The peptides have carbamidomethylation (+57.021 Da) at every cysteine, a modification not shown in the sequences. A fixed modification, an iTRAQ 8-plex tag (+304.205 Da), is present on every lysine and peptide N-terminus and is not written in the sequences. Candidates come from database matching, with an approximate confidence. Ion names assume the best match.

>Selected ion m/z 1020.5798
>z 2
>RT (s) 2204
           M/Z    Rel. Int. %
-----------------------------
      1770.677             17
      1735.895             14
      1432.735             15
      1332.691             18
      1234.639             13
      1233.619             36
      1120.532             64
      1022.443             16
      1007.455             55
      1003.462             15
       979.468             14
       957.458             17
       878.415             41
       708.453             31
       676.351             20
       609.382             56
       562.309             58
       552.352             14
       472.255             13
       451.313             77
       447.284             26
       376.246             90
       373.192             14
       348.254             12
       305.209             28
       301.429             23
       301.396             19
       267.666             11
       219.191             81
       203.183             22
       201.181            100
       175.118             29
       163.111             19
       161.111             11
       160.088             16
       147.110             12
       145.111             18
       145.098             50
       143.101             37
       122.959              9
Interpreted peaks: 451.313 (y1 +K); 609.382 (y3 +GT); 708.453 (y4 +V); 376.246 (b1 +A); 447.284 (b2 +A); 562.309 (b3 +D); 676.351 (b4 +N); 878.415 (b6 +SD); 1007.455 (b7 +E); 1120.532 (b8 +I); 1233.619 (b9 +I); 1332.691 (b10 +V); 348.254 (a1); 305.209 (cleaved tag)
Call: AADNSDEIIVVGTK
Confidence: very high, 99%
Formula: C74[13C]14H150N22[15N]2O30
Precursor error: +4.4 ppm
Intensity explained: 50%
Bond coverage: 11 of 13
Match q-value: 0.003
Specificity: one end was not made by the enzyme

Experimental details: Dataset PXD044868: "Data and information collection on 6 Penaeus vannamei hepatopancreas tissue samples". This one is from Penaeus vannamei. The sample: material: hepatopancreas; treatment: white spot syndrome virus infection; time: 12 h post infection. Protease: trypsin. The instrument in this experiment was Q Exactive HF.